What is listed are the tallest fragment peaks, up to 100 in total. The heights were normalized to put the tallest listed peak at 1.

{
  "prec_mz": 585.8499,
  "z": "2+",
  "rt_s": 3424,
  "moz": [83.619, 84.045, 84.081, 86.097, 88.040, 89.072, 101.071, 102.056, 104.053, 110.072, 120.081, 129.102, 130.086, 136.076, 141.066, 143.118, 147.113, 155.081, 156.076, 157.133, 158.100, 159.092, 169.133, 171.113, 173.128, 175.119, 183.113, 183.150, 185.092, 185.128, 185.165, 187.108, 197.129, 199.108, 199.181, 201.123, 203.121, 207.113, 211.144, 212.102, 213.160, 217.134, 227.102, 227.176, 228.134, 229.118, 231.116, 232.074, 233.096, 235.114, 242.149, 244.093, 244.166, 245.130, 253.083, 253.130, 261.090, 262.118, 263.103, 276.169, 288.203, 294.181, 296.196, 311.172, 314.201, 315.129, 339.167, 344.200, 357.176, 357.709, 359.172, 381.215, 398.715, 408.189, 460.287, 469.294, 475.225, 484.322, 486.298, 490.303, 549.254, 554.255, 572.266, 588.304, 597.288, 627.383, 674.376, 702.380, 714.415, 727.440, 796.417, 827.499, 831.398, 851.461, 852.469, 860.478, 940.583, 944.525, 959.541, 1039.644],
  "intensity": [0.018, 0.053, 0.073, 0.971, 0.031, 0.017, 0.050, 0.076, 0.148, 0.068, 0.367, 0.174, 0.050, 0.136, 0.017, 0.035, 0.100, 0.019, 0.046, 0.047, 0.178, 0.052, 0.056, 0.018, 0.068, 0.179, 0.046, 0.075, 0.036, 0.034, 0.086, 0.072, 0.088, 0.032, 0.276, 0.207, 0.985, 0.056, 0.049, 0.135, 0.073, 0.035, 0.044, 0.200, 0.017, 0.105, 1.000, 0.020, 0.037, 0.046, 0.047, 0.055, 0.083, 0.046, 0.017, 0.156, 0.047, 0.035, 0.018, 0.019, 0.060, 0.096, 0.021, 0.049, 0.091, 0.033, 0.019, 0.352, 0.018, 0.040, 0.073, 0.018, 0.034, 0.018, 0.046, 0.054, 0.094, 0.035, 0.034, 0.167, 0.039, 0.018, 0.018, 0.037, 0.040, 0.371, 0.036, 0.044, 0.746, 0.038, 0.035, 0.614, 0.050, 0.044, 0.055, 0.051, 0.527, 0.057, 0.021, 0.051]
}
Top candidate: MVIISPILER
Probability: 99%
Alternatives: none in contention
Chemical formula: C53H95N13O14S; Calculated monoisotopic mass: 1169.6842 Da; Error: +0.9 ppm; Share of listed intensity explained: 63%; Bond coverage: 6 of 9; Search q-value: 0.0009; Precursor neutral mass: 1169.685 Da; Termini: one end was not made by the enzyme; Order not fixed by the main ion series: P6-E9
Fragment annotation: imm(E-H2O) at 84.05; imm(L/I) at 86.10; imm(E) at 102.06; imm(M) at 104.05; int(IS-CO) at 173.13; y1 at 175.12; int(IS-H2O) at 183.11; int(PI-CO) at 183.15; int(SP) at 185.09; int(VI-CO) at 185.17; int(II-CO) at 199.18; int(IS) at 201.12; a2 at 203.12; int(PI) at 211.14; int(VI) at 213.16; int(II) at 227.18; b2 at 231.12; b3 at 344.20; y6 2+ at 357.71; y5 at 627.38; y6 at 714.42; y7 at 827.50; y8 at 940.58; y9 at 1039.64

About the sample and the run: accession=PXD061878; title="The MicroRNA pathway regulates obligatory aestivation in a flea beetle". Sample organism: Psylliodes chrysocephalus. Sample conditions: material: whole body, adult females (pool of 4). The proteins underwent trypsin digestion. Acquisition details: instrument Q Exactive, fragmentation HCD.